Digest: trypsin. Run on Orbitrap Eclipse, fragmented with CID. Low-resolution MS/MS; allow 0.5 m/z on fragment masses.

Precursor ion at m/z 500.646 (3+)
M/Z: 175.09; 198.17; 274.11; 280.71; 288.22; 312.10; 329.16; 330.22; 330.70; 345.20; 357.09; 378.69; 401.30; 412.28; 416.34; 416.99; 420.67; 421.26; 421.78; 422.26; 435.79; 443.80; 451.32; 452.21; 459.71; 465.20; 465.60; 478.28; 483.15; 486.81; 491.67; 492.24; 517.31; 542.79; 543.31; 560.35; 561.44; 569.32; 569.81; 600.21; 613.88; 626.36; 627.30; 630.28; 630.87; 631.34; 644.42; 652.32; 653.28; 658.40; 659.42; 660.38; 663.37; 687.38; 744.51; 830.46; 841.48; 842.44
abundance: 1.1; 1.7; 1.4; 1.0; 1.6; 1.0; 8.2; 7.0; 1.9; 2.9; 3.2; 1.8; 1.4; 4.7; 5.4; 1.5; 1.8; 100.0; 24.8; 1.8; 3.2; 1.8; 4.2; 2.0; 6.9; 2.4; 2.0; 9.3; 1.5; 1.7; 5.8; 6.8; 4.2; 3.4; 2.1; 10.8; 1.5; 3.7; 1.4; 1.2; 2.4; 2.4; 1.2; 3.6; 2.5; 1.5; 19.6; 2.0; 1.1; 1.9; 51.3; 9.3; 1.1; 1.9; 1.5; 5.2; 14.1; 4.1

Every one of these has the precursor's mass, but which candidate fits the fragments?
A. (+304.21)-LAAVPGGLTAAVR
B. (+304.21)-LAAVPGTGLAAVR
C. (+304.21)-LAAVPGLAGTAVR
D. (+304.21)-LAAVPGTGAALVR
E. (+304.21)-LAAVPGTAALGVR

A, (+304.21)-LAAVPGGLTAAVR.

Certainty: 99%
Fragment ions:
y3: 345.20
y4: 416.34
y5: 517.31
y6: 630.28
y9: 841.48
y9++: 421.26
b3: 560.35
b4: 659.42
b7++: 435.79
b8++: 492.24
b9++: 542.79
b11++: 613.88
y9-H2O++: 412.28
b10-H2O++: 569.32
b3 isotope: 561.44
b4 isotope: 660.38
y9 isotope: 842.44